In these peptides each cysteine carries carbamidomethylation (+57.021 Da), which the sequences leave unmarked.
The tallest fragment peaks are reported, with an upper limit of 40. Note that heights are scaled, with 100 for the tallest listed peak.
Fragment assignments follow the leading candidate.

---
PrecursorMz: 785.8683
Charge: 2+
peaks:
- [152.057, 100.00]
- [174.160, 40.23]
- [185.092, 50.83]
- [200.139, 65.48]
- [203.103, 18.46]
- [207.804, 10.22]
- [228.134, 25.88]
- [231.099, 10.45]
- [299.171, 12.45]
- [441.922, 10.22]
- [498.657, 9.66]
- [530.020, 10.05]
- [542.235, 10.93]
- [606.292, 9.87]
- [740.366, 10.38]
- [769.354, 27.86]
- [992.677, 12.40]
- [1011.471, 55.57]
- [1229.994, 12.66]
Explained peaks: y5 (606.292), y6 (769.354), y8 (1011.471), b2 (203.103), b2-H2O (185.092)
Proposed peptide: TTEEVIEYMNDVK [fairly high, 90%]
Formula: C67H107N15O26S
Theoretical neutral mass: 1569.7232 Da
Explained intensity: 32%
Cleavages seen: 4 of 12
Observed mass: 1569.722 Da

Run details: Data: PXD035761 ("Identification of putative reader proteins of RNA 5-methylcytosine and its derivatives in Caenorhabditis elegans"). Sample species: Caenorhabditis elegans. Recorded for this sample: material: whole worm lysate, RNA bait pulldown; time: gravid adult; medium: NGM plates with E. coli HB101. Peptides were produced with trypsin as the protease. Analysis was carried out on Q Exactive. Where isotope peaks gave a fragment's charge, it was converted to its singly charged m/z.